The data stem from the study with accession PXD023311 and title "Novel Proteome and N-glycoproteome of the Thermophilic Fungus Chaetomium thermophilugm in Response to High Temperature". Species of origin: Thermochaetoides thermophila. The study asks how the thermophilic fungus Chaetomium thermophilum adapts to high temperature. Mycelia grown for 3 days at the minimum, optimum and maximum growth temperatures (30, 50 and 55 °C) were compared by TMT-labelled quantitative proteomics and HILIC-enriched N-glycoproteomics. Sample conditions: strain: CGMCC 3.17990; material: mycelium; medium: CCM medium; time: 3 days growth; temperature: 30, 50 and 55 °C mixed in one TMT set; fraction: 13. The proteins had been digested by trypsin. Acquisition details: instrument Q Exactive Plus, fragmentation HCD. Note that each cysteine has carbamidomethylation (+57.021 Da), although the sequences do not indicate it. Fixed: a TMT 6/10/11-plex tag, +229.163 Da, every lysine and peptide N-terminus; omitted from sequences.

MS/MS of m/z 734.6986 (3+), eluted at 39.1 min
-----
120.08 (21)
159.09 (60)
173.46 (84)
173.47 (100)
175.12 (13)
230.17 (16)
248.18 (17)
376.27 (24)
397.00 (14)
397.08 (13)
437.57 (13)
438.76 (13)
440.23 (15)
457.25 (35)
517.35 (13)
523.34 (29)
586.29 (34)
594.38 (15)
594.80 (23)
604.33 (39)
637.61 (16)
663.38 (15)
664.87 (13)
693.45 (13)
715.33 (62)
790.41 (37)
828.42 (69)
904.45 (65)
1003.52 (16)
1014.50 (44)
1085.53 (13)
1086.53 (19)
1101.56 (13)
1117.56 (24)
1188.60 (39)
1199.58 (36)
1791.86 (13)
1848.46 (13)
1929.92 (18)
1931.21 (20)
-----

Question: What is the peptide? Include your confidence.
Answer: {"TSWWNVNAWIEEGPQR": 0.99}

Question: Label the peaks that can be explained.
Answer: 175.12 -> y1, 457.25 -> y4, 586.29 -> y5, 715.33 -> y6, 828.42 -> y7, 1014.50 -> y8, 1085.53 -> y9, 1199.58 -> y10, 604.33 -> b3, 790.41 -> b4, 904.45 -> b5, 1003.52 -> b6, 1117.56 -> b7, 1188.60 -> b8, 440.23 -> y4-17, 159.09 -> imm(W), 230.17 -> intact tag

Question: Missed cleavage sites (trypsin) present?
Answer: There are none.

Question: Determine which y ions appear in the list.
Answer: y1, y4, y5, y6, y7, y8, y9 and y10.

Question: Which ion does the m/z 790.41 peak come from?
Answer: m/z 790.41 is identified as b4, representing the first 4 residues (TSWW), charge 1+.

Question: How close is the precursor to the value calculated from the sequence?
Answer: Compared with the calculated m/z (734.7025), the error amounts to -5.3 ppm.